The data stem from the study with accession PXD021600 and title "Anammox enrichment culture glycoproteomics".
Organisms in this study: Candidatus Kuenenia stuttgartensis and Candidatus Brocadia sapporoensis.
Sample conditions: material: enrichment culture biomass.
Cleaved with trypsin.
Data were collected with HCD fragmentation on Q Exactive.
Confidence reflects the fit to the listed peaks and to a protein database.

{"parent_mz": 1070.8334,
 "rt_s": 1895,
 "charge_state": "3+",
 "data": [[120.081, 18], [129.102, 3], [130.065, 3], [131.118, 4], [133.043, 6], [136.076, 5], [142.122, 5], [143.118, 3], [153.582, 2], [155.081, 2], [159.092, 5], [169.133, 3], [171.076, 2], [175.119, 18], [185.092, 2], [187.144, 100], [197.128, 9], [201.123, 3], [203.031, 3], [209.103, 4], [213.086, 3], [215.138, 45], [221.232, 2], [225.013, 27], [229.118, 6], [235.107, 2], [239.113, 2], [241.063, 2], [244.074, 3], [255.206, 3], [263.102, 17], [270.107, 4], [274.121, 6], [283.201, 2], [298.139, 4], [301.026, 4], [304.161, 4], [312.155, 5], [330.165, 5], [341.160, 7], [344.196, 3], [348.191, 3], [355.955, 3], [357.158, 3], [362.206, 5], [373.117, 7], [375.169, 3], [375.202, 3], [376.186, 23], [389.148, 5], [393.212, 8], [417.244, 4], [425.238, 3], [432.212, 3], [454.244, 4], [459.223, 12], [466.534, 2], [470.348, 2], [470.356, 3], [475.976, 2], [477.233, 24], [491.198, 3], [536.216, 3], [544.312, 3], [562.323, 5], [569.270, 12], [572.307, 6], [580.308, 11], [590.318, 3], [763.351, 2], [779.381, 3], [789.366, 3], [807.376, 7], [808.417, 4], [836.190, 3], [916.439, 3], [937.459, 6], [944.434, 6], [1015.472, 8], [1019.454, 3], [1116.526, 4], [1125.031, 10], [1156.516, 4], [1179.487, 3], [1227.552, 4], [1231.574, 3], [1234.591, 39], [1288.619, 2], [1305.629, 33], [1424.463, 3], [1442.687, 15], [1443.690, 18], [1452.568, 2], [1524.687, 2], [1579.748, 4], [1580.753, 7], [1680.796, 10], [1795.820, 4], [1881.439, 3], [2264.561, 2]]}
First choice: TIFDLC[+57.0215]PDPGWLDTHHAPAEEVEYIER
Confidence: 0.99
Modified residues: carbamidomethylation on C6
Calculated mass: 3209.4764 Da
Mass error: +0.6 ppm
Explained intensity: 76%
Bond coverage: 18 of 26
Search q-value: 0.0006
Measured neutral mass: 3209.478 Da
Ions assigned: [(175.119, "y1"), (304.161, "y2"), (417.244, "y3"), (580.308, "y4"), (808.417, "y6"), (937.459, "y7"), (569.270, "y9++"), (1234.591, "y10"), (1305.629, "y11"), (1442.687, "y12"), (1579.748, "y13"), (1680.796, "y14"), (1795.820, "y15"), (1125.031, "y19++"), (215.138, "b2"), (362.206, "b3"), (477.233, "b4"), (590.318, "b5"), (1116.526, "y19-NH3++"), (197.128, "b2-H2O"), (344.196, "b3-H2O"), (459.223, "b4-H2O"), (572.307, "b5-H2O"), (187.144, "a2"), (562.323, "a5"), (155.081, "int. PG"), (185.092, "int. PD-CO"), (201.123, "int. DL-CO"), (209.103, "int. HA"), (213.086, "int. PD"), (229.118, "int. DL"), (235.107, "int. FD-CO"), (239.113, "int. TH"), (263.102, "int. FD"), (270.107, "int. DPG"), (274.121, "int. LC[+57.0215]"), (298.139, "int. PAE"), (312.155, "int. LDT-H2O"), (330.165, "int. LDT"), (341.160, "int. PGW"), (373.117, "int. C[+57.0215]PD"), (376.186, "int. IFD"), (389.148, "int. DLC[+57.0215]"), (454.244, "int. PGWL"), (491.198, "int. DTHH"), (536.216, "int. FDLC[+57.0215]"), (120.081, "Imm-F"), (133.043, "Imm-C(cam)"), (136.076, "Imm-Y"), (159.092, "Imm-W"), (1443.690, "y12 isotope"), (1580.753, "y13 isotope")]